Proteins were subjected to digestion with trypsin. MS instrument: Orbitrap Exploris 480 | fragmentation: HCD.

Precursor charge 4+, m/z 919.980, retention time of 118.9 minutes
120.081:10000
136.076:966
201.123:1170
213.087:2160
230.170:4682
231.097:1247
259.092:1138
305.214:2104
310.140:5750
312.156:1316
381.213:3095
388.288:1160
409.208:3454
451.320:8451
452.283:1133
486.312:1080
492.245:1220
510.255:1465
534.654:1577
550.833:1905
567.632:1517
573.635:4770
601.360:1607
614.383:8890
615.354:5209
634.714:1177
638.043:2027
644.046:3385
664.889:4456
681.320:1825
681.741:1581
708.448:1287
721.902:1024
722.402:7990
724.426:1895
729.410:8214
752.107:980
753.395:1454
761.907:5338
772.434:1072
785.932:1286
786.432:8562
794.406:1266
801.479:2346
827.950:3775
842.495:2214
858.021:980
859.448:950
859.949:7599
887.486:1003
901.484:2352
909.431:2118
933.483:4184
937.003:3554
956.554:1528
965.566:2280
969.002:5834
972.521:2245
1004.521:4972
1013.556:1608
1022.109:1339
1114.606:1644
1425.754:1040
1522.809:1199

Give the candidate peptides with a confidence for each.
1) [TMTpro]-FSK[TMTpro]EEVDQM[Oxidation]FAAFPPDVTGNLDYK[TMTpro]	very high

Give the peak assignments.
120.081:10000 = imm(F)
136.076:966 = imm(Y)
201.123:1170 = int(VT)
213.087:2160 = int(PD)
230.170:4682 = unassigned
231.097:1247 = int(EE-CO)
259.092:1138 = int(EE)
305.214:2104 = tag ion
310.140:5750 = int(PPD)
312.156:1316 = int(PDV)
381.213:3095 = unassigned
388.288:1160 = unassigned
409.208:3454 = int(PPDV)
451.320:8451 = y1
452.283:1133 = b1
486.312:1080 = b3^2
492.245:1220 = unassigned
510.255:1465 = int(PPDVT)
534.654:1577 = unassigned
550.833:1905 = b4^2
567.632:1517 = unassigned
573.635:4770 = unassigned
601.360:1607 = unassigned
614.383:8890 = y2
615.354:5209 = b5^2
634.714:1177 = unassigned
638.043:2027 = unassigned
644.046:3385 = unassigned
664.889:4456 = b6^2
681.320:1825 = unassigned
681.741:1581 = unassigned
708.448:1287 = unassigned
721.902:1024 = unassigned
722.402:7990 = b7^2
724.426:1895 = unassigned
729.410:8214 = y3
752.107:980 = unassigned
753.395:1454 = y11-NH3^2
761.907:5338 = y11^2
772.434:1072 = unassigned
785.932:1286 = unassigned
786.432:8562 = b8^2
794.406:1266 = unassigned
801.479:2346 = unassigned
827.950:3775 = unassigned
842.495:2214 = y4
858.021:980 = unassigned
859.448:950 = unassigned
859.949:7599 = b9^2
887.486:1003 = unassigned
901.484:2352 = unassigned
909.431:2118 = unassigned
933.483:4184 = b10^2
937.003:3554 = unassigned
956.554:1528 = unassigned
965.566:2280 = unassigned
969.002:5834 = b11^2
972.521:2245 = unassigned
1004.521:4972 = b12^2
1013.556:1608 = y6
1022.109:1339 = unassigned
1114.606:1644 = y7
1425.754:1040 = y10
1522.809:1199 = y11

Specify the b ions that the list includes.
b1, b3, b4, b5, b6, b7, b8, b9, b10, b11 and b12.

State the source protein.
Myosin regulatory light chain 2, ventricular/cardiac muscle isoform (MYL2, P10916), residues 130 to 153.

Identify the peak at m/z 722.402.
The ion b7^2 accounts for m/z 722.402: the first 7 residues (FSKEEVD), charge 2+.